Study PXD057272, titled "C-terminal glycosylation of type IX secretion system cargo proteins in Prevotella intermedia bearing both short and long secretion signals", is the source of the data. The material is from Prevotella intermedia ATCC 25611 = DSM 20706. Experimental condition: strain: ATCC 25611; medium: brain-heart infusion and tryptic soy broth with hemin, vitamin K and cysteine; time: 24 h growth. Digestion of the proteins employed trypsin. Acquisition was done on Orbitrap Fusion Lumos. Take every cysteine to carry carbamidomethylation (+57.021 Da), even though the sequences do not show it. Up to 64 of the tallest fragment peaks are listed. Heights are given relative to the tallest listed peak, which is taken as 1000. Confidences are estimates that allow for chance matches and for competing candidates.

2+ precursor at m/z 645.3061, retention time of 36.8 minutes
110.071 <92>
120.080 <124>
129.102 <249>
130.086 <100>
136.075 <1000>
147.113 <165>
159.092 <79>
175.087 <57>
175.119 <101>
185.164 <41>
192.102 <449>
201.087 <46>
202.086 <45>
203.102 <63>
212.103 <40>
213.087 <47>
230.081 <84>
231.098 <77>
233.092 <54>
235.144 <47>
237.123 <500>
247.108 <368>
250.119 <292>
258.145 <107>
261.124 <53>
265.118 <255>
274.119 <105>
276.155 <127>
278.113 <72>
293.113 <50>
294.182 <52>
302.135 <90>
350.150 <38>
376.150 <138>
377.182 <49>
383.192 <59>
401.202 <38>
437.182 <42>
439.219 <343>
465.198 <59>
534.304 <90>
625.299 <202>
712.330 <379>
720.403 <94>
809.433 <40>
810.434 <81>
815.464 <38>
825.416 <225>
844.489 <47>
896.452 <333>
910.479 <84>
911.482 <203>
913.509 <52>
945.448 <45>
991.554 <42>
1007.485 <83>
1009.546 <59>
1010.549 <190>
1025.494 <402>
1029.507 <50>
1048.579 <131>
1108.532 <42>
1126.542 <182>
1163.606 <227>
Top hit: YTEALSWYEK (secure, 99%)
Modifications: none
Error: +0.1 ppm
Intensity explained: 65%
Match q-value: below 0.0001
Measured neutral mass: 1288.598 Da
Assigned peaks:
110.071 <92> "unknown"
120.080 <124> "unknown"
129.102 <249> "y(1)-H2O"
130.086 <100> "y(1)-NH3"
136.075 <1000> "Imm-Y"
147.113 <165> "y(1)"
159.092 <79> "Imm-W"
175.087 <57> "unknown"
175.119 <101> "unknown"
185.164 <41> "unknown"
192.102 <449> "unknown"
201.087 <46> "int EA"
202.086 <45> "unknown"
203.102 <63> "int TE-CO"
212.103 <40> "unknown"
213.087 <47> "int TE-H2O"
230.081 <84> "unknown"
231.098 <77> "int TE"
233.092 <54> "unknown"
235.144 <47> "unknown"
237.123 <500> "a(2)"
247.108 <368> "b(2)-H2O"
250.119 <292> "unknown"
258.145 <107> "y(2)-H2O"
261.124 <53> "unknown"
265.118 <255> "b(2)"
274.119 <105> "int SW"
276.155 <127> "y(2)"
278.113 <72> "unknown"
293.113 <50> "int YE"
294.182 <52> "unknown"
302.135 <90> "int TEA"
350.150 <38> "int WY"
376.150 <138> "b(3)-H2O"
377.182 <49> "unknown"
383.192 <59> "unknown"
401.202 <38> "int EALS"
437.182 <42> "int SWY"
439.219 <343> "y(3)"
465.198 <59> "b(4)"
534.304 <90> "unknown"
625.299 <202> "y(4)"
712.330 <379> "y(5)"
720.403 <94> "unknown"
809.433 <40> "unknown"
810.434 <81> "unknown"
815.464 <38> "unknown"
825.416 <225> "y(6)"
844.489 <47> "unknown"
896.452 <333> "y(7)"
910.479 <84> "unknown"
911.482 <203> "unknown"
913.509 <52> "unknown"
945.448 <45> "unknown"
991.554 <42> "unknown"
1007.485 <83> "y(8)-H2O"
1009.546 <59> "unknown"
1010.549 <190> "unknown"
1025.494 <402> "y(8)"
1029.507 <50> "unknown"
1048.579 <131> "unknown"
1108.532 <42> "y(9)-H2O"
1126.542 <182> "y(9)"
1163.606 <227> "unknown"